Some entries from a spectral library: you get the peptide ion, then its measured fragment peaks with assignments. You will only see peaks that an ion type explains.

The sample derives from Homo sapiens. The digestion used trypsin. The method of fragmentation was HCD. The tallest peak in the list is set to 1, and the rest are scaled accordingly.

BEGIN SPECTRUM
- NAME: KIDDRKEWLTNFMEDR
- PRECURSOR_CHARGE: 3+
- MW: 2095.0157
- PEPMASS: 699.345
          mz     Relative   assignment
--------------------------------------
    912.3840        1.000           y7
    693.6712        0.945 precursor-NH3 3+
    927.9218        0.848       y14 2+
    811.3366        0.712           y6
    175.1187        0.706           y1
    984.4689        0.579       y15 2+
    592.8251        0.511        b9 2+
    290.1450        0.490           y2
    697.2936        0.472           y5
    550.2266        0.397           y4
    870.9080        0.394   y13 2+ M+1
    870.3991        0.306       y13 2+
    120.0807        0.294        Imm-F
    693.3427        0.275 precursor-H2O 3+
   1025.4735        0.269           y8
    643.8453        0.217   b10 2+ M+1
    643.3463        0.178       b10 2+
    419.1845        0.174           y3
    536.2816        0.158        b8 2+
    159.0915        0.143        Imm-W
    861.8956        0.138   y13-NH3 2+
    812.9069        0.123       y12 2+
    357.2143        0.094           b3
    472.2387        0.081           b4
    634.8392        0.075   b10-NH3 2+
    919.4123        0.074   y14-NH3 2+
   1211.5358        0.074           y9
    584.3112        0.073    b9-NH3 2+
    885.4824        0.072           b7
    904.4510        0.071   b14 2+ M+1
    691.8575        0.065   b11-NH3 2+
    443.2438        0.065        b7 2+
   1184.6382        0.065           b9
    961.4439        0.060       b15 2+
    903.9506        0.058       b14 2+
    691.3634        0.057   b11-H2O 2+
   1071.5446        0.055           b8
    634.3420        0.055   b10-H2O 2+
    339.2077        0.053       b3-H2O
   1340.5934        0.053          y10
    527.7689        0.051    b8-NH3 2+
    434.7314        0.048    b7-NH3 2+
    112.0877        0.047    Imm-R-NH3
    216.0968        0.042  internal-TN
END SPECTRUM
ID confidence: almost certain

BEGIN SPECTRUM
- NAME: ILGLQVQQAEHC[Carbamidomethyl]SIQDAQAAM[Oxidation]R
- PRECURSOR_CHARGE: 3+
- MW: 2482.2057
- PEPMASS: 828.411
          mz     Relative   assignment
--------------------------------------
    199.1809        1.000           a2
    284.1974        0.662           b3
    227.1757        0.489           b2
    663.3255        0.231           y6
    299.1717        0.228 internal-GLQ
    906.4153        0.226           y8
   1129.0355        0.211       y20 2+
    778.3527        0.207           y7
    369.2866        0.195           a4
    464.2282        0.157           y4
    842.4134        0.157     y8-CH4SO
    143.1185        0.144 internal-LG-CO
    599.3287        0.133     y6-CH4SO
    171.1129        0.130  internal-LG
    412.2563        0.119 internal-LGLQ
    592.2892        0.111           y5
    714.3548        0.111     y7-CH4SO
    980.4479        0.104   y17 2+ M+1
   1106.5358        0.104          y10
    175.1198        0.101           y1
    110.0721        0.097        Imm-H
   1042.5300        0.097    y10-CH4SO
    398.2397        0.094 internal-GLQV
    183.1134        0.093 internal-SI-H2O
    242.1502        0.093  internal-LQ
   1035.4692        0.091   y18-NH3 2+
    397.2819        0.085           b4
    393.1909        0.081           y3
   1097.0342        0.081 y20-CH4SO 2+
    979.9501        0.078       y17 2+
    228.1347        0.045  internal-QV
   1339.6149        0.044    y12-CH4SO
   1202.5653        0.044    y11-CH4SO
   1404.6194        0.041      y12 M+1
    528.2883        0.041     y5-CH4SO
   1468.6656        0.040    y13-CH4SO
    497.3487        0.040           a5
   1043.9753        0.034       y18 2+
    201.1235        0.034  internal-SI
    930.4059        0.033       y16 2+
   1266.5665        0.032          y11
   1403.6250        0.032          y12
   1603.7012        0.031          y14
    624.4105        0.030           b6
    400.2307        0.030     y4-CH4SO
    525.3411        0.028           b5
    322.1531        0.027           y2
   1185.5509        0.027       y21 2+
    356.1933        0.023 internal-QVQ
    248.0708        0.022 internal-C[Carbamidomethyl]S
    341.2180        0.019 internal-LQV
    258.1547        0.019     y2-CH4SO
    201.0871        0.015  internal-AE
END SPECTRUM
ID confidence: almost certain

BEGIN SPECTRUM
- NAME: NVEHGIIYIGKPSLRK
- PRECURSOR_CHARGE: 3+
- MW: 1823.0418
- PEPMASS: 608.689
          mz     Relative   assignment
--------------------------------------
    600.3835        1.000           y5
    186.1240        0.786           a2
    129.1026        0.451       y1-H2O
    785.5004        0.392           y7
    136.0759        0.302        Imm-Y
    763.4106        0.246           b7
    926.4747        0.236           b8
    650.3256        0.186           b6
    214.1189        0.164           b2
    110.0718        0.119        Imm-H
    537.2424        0.099           b5
   1061.6501        0.094           y9
   1039.5603        0.076           b9
    267.1095        0.073  internal-EH
    480.2207        0.063           b4
    622.3309        0.058           a6
   1096.5806        0.057          b10
   1174.7283        0.056          y10
    583.3576        0.055       y5-NH3
    728.4786        0.055           y6
    343.1616        0.054           b3
    324.1310        0.050 internal-EHG
    308.1717        0.049 internal-HGI
    249.0987        0.045 internal-EH-H2O
    503.3305        0.043           y4
    195.0881        0.042  internal-HG
   1344.8397        0.041          y12
    284.1971        0.040 internal-GII
    147.1131        0.039           y1
    746.3838        0.038       b7-NH3
    421.2557        0.035 internal-HGII
    454.2782        0.034 internal-PSLR
    249.1596        0.032 internal-IY-CO
    201.1235        0.031  internal-SL
    735.4150        0.028           a7
    173.1290        0.027 internal-SL-CO
    447.2617        0.026 internal-GIIY
    299.2070        0.025 internal-IGK
    277.1553        0.025  internal-IY
    909.4437        0.025       b8-NH3
    805.9739        0.023       y14 2+
    326.1346        0.020       b3-NH3
    633.3022        0.020       b6-NH3
    582.3737        0.020       y5-H2O
    452.2252        0.019           a4
    130.0868        0.019       y1-NH3
END SPECTRUM
ID confidence: almost certain

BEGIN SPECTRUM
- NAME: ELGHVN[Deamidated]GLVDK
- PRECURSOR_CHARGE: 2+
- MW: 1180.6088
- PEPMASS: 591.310
          mz     Relative   assignment
--------------------------------------
    129.1027        1.000       y1-H2O
    147.1130        0.867           y1
    262.1403        0.716           y2
    110.0719        0.607        Imm-H
    646.3433        0.534           y6
    130.0865        0.470       y1-NH3
    745.4112        0.458           y7
    215.1391        0.375           a2
    419.2050        0.360       b4-H2O
    803.4102        0.219       b8-H2O
    195.0885        0.217  internal-GH
    531.3151        0.203           y5
    437.2164        0.198           b4
    939.4933        0.193           y9
    536.2831        0.187           b5
    167.0929        0.176 internal-GH-CO
    690.3281        0.163       b7-H2O
    821.4188        0.161           b8
    518.2707        0.158       b5-H2O
    361.2079        0.150           y3
    633.2967        0.129       b6-H2O
    225.1230        0.086       b2-H2O
   1017.4929        0.085      b10-H2O
    244.1295        0.081       y2-H2O
    409.2216        0.068           a4
   1035.5156        0.064          b10
    294.1559        0.056 internal-GHV
    243.1330        0.047           b2
    245.1115        0.047       y2-NH3
    921.4808        0.047       y9-H2O
    286.1404        0.043 internal-N[Deamidated]GL
    474.2986        0.042           y4
END SPECTRUM
ID confidence: highly likely

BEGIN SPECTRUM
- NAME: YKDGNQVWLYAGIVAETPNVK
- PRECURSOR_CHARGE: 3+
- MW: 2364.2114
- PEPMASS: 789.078
          mz     Relative   assignment
--------------------------------------
    758.4076        1.000           y7
    857.4684        0.668           y8
    457.2775        0.667           y4
   1027.5857        0.337          y10
    136.0761        0.328        Imm-Y
    558.3248        0.294           y5
    687.3636        0.256           y6
    159.0917        0.255        Imm-W
    129.1027        0.237       y1-H2O
   1104.5376        0.225           b9
    805.3781        0.183           b7
   1395.6475        0.103          b12
   1098.6257        0.099          y11
    171.1133        0.071  internal-GI
    669.3535        0.056       y6-H2O
    429.2404        0.053        y8 2+
    440.2507        0.048       y4-NH3
    147.1130        0.044           y1
END SPECTRUM
ID confidence: almost certain